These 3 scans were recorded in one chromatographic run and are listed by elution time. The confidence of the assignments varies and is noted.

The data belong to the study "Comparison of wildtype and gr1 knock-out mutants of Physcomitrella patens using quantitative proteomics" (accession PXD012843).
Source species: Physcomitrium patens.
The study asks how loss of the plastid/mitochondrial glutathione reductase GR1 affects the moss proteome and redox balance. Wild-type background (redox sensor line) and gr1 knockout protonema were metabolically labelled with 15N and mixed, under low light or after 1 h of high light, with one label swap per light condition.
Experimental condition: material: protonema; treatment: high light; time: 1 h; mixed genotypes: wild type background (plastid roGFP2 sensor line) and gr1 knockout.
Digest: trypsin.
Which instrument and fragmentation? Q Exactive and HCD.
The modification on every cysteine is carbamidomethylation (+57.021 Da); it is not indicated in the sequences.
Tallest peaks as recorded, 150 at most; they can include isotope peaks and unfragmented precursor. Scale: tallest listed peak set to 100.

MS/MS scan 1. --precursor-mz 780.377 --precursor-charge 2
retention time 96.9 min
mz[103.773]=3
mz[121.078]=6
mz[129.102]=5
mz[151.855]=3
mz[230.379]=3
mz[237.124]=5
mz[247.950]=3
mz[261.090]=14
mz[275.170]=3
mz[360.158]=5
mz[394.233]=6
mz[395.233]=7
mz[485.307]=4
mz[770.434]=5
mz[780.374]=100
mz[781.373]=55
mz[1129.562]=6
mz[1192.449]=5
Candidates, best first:
1. MEVATEEPSTPIKQ	90%
Fragment ions: 261.09 b2, 1129.56 y10, 770.43 y7, 360.16 b3, 485.31 y4, 275.17 y2

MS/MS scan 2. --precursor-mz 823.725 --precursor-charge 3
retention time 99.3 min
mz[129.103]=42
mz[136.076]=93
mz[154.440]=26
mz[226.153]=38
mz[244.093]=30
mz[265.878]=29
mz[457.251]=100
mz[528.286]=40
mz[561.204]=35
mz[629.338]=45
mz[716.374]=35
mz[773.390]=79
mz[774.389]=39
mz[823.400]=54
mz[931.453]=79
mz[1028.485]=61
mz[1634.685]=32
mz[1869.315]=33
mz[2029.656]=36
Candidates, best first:
1. MPKPISYYANEENGTGSTAPNAR as its M+1 isotope	80%
2. MPKPISYYANEEN[Deamidated]GTGSTAPNAR	5%
Fragment ions for the leading candidate: 457.25 y4, 136.08 imm Y, 931.45 y10, 773.39 y8, 1028.49 y11-NH3, 629.34 y6, 528.29 y5, 774.39 y8 isotope, 226.15 PK internal, 716.37 y7, 1634.69 y16-NH3, 244.09 NE internal

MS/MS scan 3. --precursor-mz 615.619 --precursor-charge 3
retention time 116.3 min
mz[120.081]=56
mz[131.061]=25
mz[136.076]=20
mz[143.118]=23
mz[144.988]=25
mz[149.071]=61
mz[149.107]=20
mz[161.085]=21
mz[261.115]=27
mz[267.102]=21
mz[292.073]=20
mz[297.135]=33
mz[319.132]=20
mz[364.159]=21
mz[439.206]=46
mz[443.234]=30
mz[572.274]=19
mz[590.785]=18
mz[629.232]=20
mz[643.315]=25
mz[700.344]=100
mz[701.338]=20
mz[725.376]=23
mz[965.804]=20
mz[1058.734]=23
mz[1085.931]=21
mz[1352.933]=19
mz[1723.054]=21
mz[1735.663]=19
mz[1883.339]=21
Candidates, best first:
1. DDFHNPTFAVGAEGGGPR as its M+1 isotope	90%
Fragment ions: 700.34 y8, 120.08 imm F, 443.23 y5, 643.32 y7, 629.23 b5, 572.27 y6